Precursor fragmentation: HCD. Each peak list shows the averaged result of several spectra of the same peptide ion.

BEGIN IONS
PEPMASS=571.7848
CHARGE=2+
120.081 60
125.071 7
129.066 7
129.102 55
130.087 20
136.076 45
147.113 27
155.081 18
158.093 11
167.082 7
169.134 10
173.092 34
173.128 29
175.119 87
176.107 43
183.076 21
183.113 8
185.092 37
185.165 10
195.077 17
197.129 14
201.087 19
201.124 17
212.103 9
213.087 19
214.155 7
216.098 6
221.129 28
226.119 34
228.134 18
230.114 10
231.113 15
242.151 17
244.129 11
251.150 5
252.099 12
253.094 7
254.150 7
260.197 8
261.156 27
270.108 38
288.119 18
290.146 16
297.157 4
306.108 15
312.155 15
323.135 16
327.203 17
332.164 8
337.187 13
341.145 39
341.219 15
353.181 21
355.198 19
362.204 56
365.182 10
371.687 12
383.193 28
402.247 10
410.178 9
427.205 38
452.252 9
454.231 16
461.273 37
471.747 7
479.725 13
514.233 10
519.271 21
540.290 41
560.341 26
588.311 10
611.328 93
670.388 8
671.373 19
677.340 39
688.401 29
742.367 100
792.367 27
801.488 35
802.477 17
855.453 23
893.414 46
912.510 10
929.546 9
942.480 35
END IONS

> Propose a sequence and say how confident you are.
EASLMALHDR
Certainty: 99%

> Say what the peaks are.
y1-NH3: 158.093
a2: 173.092
y1: 175.119
b2-H2O: 183.076
b2: 201.087
b3-H2O: 270.108
b3: 288.119
y2: 290.146
SLM internal: 332.164
y6++: 371.687
b4-H2O: 383.193
y3-NH3: 410.178
y3: 427.205
y8++: 471.747
b5-H2O: 514.233
y4: 540.290
y5: 611.328
y6: 742.367
y7: 855.453
y8: 942.480

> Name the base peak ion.
That peak, m/z 742.367, is y6: the last 6 residues (MALHDR), charge 1+.

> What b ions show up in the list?
b2 and b3.

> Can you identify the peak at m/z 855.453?
m/z 855.453 represents y7, namely the last 7 residues (LMALHDR), charge 1+.

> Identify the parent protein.
Formate acetyltransferase 1 (pflB, P09373), residues 508 to 517 (other genes whose proteins hold it: 1).